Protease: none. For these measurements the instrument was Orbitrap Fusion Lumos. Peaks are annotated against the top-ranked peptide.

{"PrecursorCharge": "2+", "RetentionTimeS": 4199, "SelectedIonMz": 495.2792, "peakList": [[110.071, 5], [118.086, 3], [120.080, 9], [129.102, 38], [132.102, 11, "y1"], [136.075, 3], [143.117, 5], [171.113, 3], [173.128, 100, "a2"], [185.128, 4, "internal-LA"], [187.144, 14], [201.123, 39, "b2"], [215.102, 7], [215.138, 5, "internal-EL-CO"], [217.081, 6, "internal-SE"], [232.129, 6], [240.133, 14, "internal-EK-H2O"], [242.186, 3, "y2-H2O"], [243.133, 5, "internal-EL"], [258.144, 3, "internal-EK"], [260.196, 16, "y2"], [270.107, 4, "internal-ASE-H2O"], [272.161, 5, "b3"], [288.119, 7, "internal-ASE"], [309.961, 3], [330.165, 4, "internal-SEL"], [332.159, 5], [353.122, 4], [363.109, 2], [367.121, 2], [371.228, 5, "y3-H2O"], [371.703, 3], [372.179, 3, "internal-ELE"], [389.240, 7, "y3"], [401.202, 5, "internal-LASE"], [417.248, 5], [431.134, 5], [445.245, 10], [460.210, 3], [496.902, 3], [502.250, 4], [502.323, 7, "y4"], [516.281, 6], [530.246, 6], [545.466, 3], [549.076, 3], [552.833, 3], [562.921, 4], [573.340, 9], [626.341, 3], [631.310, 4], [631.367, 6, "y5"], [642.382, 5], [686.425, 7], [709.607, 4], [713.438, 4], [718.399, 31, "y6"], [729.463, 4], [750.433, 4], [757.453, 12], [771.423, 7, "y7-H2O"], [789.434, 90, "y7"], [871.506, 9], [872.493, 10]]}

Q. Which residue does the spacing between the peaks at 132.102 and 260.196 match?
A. That is a gap of 128.094, so it matches lysine (K) (residue mass 128.095).

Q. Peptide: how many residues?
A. It has 9 residues.

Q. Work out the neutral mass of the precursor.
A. The m/z less the proton mass (1.00728), all multiplied by 2, is 988.544 Da.

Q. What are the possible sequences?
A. SLASELEKL (prob. 0.98)

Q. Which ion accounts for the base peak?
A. The m/z 173.128 peak is a2, meaning the first 2 residues (SL), charge 1+, minus CO.